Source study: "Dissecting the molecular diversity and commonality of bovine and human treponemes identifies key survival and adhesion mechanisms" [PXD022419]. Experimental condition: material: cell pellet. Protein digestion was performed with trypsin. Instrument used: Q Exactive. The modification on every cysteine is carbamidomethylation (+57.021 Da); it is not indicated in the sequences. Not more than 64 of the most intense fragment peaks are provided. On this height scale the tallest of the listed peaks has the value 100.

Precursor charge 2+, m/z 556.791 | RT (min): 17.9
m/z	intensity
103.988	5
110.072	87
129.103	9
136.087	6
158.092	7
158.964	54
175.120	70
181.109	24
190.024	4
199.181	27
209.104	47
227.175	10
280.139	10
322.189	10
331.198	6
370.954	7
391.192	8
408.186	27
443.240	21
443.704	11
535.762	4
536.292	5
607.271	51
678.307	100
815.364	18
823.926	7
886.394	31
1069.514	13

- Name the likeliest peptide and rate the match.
  ILAHASETDR
Reliability: near certain, 99%
Other possibilities: none

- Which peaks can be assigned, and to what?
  {"imm(H)": 110.072, "y1-NH3": 158.092, "y1": 175.120, "internal AH-CO": 181.109, "a2": 199.181, "internal AH": 209.104, "b2": 227.175, "internal AHA": 280.139, "internal LAH": 322.189, "y3": 391.192, "y7^2+": 408.186, "y8^2+": 443.704, "y5": 607.271, "y6": 678.307, "y7": 815.364, "y8": 886.394}

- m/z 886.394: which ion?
  m/z 886.394 is y8: the last 8 residues (AHASETDR), charge 1+.

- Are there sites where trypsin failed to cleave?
  None were missed.